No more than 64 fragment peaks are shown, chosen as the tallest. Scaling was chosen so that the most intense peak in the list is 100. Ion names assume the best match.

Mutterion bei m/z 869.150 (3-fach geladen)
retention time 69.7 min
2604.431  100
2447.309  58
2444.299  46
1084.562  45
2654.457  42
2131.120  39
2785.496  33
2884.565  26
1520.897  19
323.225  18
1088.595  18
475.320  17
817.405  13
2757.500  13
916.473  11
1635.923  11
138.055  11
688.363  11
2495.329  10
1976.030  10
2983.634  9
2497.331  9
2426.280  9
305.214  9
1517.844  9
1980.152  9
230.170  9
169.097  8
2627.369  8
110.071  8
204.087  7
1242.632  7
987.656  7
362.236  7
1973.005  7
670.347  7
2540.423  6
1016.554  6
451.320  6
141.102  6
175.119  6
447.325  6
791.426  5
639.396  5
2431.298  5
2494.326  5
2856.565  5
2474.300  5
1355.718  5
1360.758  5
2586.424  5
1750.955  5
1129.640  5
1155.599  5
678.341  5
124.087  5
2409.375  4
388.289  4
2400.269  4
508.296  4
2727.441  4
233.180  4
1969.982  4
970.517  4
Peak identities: {"175.119": "y1", "305.214": "tag ion", "362.236": "b1", "447.325": "a2", "475.320": "b2", "678.341": "y6", "791.426": "y7", "970.517": "b7", "1088.595": "y10", "1517.844": "b9", "1520.897": "y11", "1635.923": "y12", "1750.955": "y13", "2131.120": "y17"}
Interpretation: (tmtpro)-GLPGPEDDK(tmtpro)PTVISELSSR
Confidence: 0.99
Theoretical neutral mass: 2604.4256 Da
Bond coverage: 9 of 18
Neutral mass: 2604.428 Da
Stretches of unproven order: P3-E6, P10-V12, S14-S18

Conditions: This sample is of Rattus norvegicus origin. Recorded for this sample: material: hippocampus; time: aged (70 weeks old at start); tmt mix: ethanol gavage and water gavage rats; fraction: 24. The proteins underwent trypsin digestion. The experiment used Q Exactive HF as its mass spectrometer.